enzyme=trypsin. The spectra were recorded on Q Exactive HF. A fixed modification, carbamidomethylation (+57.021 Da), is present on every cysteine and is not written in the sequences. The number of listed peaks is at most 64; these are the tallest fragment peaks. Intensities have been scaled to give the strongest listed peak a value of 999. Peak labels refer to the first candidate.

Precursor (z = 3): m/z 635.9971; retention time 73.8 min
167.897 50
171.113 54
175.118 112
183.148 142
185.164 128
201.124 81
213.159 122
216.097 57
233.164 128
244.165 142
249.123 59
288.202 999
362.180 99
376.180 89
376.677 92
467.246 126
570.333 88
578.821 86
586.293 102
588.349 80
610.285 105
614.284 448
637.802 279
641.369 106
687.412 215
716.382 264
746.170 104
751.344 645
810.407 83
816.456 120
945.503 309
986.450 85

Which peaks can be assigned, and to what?
288.20 = y2 | 751.34 = b6 | 614.28 = b5 | 945.50 = y8 | 687.41 = y6 | 816.46 = y7 | 175.12 = y1 | 610.29 = b10 2+ | 586.29 = a5 | 376.18 = b6 2+ | 570.33 = y5-H2O | 588.35 = y5

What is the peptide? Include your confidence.
RQEAEHPIEEVGKDLR, probability 0.99

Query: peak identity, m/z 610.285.
That peak, m/z 610.285, is b10 2+: the first 10 residues (RQEAEHPIEE), charge 2+.

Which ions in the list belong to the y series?
y1, y2, y5, y6, y7 and y8.